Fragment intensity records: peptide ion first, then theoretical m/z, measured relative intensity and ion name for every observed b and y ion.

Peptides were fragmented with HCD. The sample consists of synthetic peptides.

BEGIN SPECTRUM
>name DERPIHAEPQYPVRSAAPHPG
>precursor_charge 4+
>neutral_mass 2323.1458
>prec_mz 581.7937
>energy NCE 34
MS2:
173.092 <100> [y2+]  245.077 <2> [b2+]  310.151 <2> [y3+]  374.690 <31> [b6++]  396.709 <2> [y8++]
401.178 <4> [b3+]  407.204 <2> [y4+]  410.209 <15> [b7++]  459.574 <5> [y13+++]  474.730 <21> [b8++]
494.770 <2> [y10++]  498.231 <1> [b4+]  523.257 <3> [b9++]  571.953 <1> [y16+++]  576.301 <4> [y11++]
587.286 <5> [b10++]  592.632 <2> [b15+++]  611.315 <21> [b5+]  616.311 <6> [b16+++]  639.990 <21> [b17+++]
640.331 <19> [y12++]  668.818 <2> [b11++]  672.341 <2> [b18+++]  688.857 <17> [y13++]  718.028 <1> [b19+++]
748.374 <5> [b6+]  753.378 <2> [y14++]  788.897 <3> [y15++]  819.411 <2> [b7+]  888.445 <1> [b15++]
923.963 <3> [b16++]  948.453 <7> [b8+]  959.482 <20> [b17++]  988.532 <2> [y10+]  1008.008 <2> [b18++]
END SPECTRUM

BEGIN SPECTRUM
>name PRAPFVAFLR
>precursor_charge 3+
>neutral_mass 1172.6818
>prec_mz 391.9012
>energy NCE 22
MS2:
175.119 <4> [y1+]  211.629 <5> [b4++]  218.139 <3> [y3++]  253.658 <7> [y4++]  254.161 <3> [b2+]
285.163 <12> [b5++]  288.203 <13> [y2+]  303.192 <3> [y5++]  325.198 <4> [b3+]  334.698 <11> [b6++]
370.216 <3> [b7++]  422.251 <1> [b4+]  435.271 <42> [y3+]  506.309 <100> [y4+]  569.319 <90> [b5+]
605.377 <19> [y5+]  668.388 <20> [b6+]  739.425 <4> [b7+]  752.445 <1> [y6+]
END SPECTRUM

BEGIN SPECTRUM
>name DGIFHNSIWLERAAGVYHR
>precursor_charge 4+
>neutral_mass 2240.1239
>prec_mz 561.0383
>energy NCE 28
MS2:
173.056 <1> [b2+]  175.119 <3> [y1+]  238.124 <2> [y3++]  286.140 <4> [b3+]  312.178 <3> [y2+]
316.169 <2> [y5++]  386.175 <3> [b7++]  391.216 <2> [y10+++]  453.242 <9> [y11+++]  465.257 <2> [y8++]
475.241 <7> [y3+]  529.778 <14> [y9++]  535.756 <1> [b9++]  570.267 <2> [b5+]  586.320 <40> [y10++]
603.648 <10> [y15+++]  631.331 <2> [y5+]  652.671 <22> [y16+++]  679.360 <100> [y11++]  684.310 <2> [b6+]
690.366 <5> [y17+++]  709.373 <5> [y18+++]  734.870 <1> [b12++]  735.902 <3> [y12++]  771.342 <19> [b7+]
773.405 <1> [y7+]  779.418 <2> [y13++]  834.418 <7> [b15++]  836.439 <8> [y14++]  883.952 <3> [b16++]
884.426 <12> [b8+]  1070.505 <1> [b9+]
END SPECTRUM

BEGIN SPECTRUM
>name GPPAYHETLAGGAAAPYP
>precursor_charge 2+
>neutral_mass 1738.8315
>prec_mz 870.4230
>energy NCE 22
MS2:
116.071 <4> [y1+]  279.134 <4> [y2+]  376.187 <100> [y3+]  447.224 <19> [y4+]  486.235 <1> [b5+]
518.261 <4> [y5+]  589.298 <2> [y6+]  611.796 <5> [b13++]  623.294 <1> [b6+]  646.320 <1> [y7+]
647.315 <17> [b14++]  682.833 <33> [b15++]  703.341 <4> [y8+]  731.360 <18> [b16++]  752.336 <2> [b7+]
774.378 <3> [y9+]  812.891 <57> [b17++]  853.384 <2> [b8+]  966.468 <5> [b9+]  1037.505 <8> [b10+]
1094.526 <2> [b11+]  1151.548 <2> [b12+]  1222.585 <7> [b13+]  1293.622 <15> [b14+]  1364.659 <74> [b15+]
END SPECTRUM

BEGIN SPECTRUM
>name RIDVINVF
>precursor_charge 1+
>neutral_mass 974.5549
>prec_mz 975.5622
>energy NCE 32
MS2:
270.192 <12> [b2+]  385.219 <100> [b3+]  484.288 <14> [b4+]  597.372 <16> [b5+]  711.415 <22> [b6+]
810.483 <24> [b7+]
END SPECTRUM

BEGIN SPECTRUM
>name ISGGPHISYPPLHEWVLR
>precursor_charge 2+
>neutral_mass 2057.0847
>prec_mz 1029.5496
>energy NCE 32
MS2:
175.119 <10> [y1+]  288.203 <3> [y2+]  315.166 <3> [b4+]  387.271 <3> [y3+]  549.278 <51> [b6+]
573.351 <14> [y4+]  573.825 <2> [y9++]  662.362 <32> [b7+]  678.857 <2> [b13++]  702.393 <5> [y5+]
743.378 <3> [b14++]  749.394 <19> [b8+]  823.944 <2> [y13++]  836.418 <2> [b15++]  839.452 <7> [y6+]
872.470 <5> [y14++]  885.952 <2> [b16++]  900.981 <2> [y15++]  912.457 <21> [b9+]  929.492 <5> [y16++]
952.536 <2> [y7+]  973.008 <8> [y17++]  1009.510 <3> [b10+]  1049.589 <12> [y8+]  1146.642 <100> [y9+]
1219.647 <2> [b12+]  1309.705 <21> [y10+]  1356.706 <2> [b13+]  1396.737 <73> [y11+]  1485.749 <2> [b14+]
1509.821 <21> [y12+]  1646.880 <4> [y13+]
END SPECTRUM

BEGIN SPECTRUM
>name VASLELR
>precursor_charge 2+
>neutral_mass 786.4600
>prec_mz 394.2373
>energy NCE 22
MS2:
171.113 <38> [b2+]  175.119 <1> [y1+]  258.145 <4> [b3+]  288.203 <6> [y2+]  309.184 <4> [y5++]
344.703 <2> [y6++]  417.246 <11> [y3+]  530.330 <9> [y4+]  617.362 <100> [y5+]  688.399 <36> [y6+]
END SPECTRUM